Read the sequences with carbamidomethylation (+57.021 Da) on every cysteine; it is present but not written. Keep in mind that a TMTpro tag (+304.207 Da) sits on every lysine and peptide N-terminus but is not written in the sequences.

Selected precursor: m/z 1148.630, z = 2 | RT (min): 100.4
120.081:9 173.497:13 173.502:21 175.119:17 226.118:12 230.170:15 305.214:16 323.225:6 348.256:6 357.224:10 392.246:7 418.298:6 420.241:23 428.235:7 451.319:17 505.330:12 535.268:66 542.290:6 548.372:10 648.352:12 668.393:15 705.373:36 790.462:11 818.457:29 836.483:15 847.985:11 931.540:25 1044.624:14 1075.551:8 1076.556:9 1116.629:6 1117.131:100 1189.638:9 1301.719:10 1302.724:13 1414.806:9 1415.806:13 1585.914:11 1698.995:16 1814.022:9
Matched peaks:
- 175.12: y1
- 420.24: b1
- 535.27: b2
- 648.35: b3
- 705.37: b4
- 818.46: b5
- 931.54: b6
- 1044.62: b7
- 357.22: y3-CH4SO
- 1075.55: y9-CH4SO
- 1301.72: y11-CH4SO
- 1414.81: y12-CH4SO
- 392.25: a1
- 790.46: a5
- 1116.63: p-CH4SO(2+)
- 305.21: cleaved tag
- 1076.56: y9-CH4SO 13C
- 1302.72: y11-CH4SO 13C
- 1415.81: y12-CH4SO 13C
Best candidate: DDIGIILINQYIAEM[+15.9949]VR (confident)
Modified residues: oxidation on M15
Monoisotopic mass: 2295.2469 Da
Matched intensity: 51%
Bond coverage: 8 of 16
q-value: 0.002
Order not fixed by the main ion series: I8-V16

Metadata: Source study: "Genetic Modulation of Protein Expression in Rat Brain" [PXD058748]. Material from Rattus norvegicus was analysed. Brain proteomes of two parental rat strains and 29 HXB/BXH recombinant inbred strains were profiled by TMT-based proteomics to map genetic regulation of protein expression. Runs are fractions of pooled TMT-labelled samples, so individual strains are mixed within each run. Cleaved with trypsin. Measured on Orbitrap Fusion (HCD).